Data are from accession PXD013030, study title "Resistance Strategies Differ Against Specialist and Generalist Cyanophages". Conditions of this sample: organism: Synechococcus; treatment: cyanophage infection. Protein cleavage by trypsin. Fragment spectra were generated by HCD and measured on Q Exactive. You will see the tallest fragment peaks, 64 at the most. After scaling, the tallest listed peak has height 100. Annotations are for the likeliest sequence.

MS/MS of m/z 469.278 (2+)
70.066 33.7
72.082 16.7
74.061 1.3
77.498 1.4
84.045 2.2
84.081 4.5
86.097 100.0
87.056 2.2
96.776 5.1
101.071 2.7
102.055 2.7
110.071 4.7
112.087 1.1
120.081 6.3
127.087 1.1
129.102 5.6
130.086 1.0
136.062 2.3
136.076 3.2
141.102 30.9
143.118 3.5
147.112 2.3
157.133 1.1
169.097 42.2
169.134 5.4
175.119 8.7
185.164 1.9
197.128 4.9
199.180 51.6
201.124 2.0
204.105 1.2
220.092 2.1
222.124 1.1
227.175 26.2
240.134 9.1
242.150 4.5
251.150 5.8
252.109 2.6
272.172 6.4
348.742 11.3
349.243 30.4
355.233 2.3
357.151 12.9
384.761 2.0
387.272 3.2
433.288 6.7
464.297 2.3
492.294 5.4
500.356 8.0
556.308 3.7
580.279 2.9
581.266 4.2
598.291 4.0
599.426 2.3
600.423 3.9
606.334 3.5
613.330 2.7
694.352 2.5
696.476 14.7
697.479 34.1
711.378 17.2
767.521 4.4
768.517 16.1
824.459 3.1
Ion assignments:
* 220.09 = y2 +NS
* 357.15 = y3 +H
* 598.29 = y5 +QL
* 711.38 = y6 +L
* 824.46 = y7 +L
* 227.18 = b2 +LL
* 580.28 = y5-H2O
* 581.27 = y5-NH3
* 694.35 = y6-NH3
* 199.18 = a2
* 355.23 = internal LLQ
* 492.29 = internal LQLH
* 84.05 = immonium Q-NH3
* 86.10 = immonium L/I
* 87.06 = immonium N
* 101.07 = immonium Q
* 110.07 = immonium H
Peptide: LLLQLHNS, 0.98
Modifications: none | Molecular formula: C42H72N12O12 | Intensity explained: 40% | Precursor neutral mass: 936.541 Da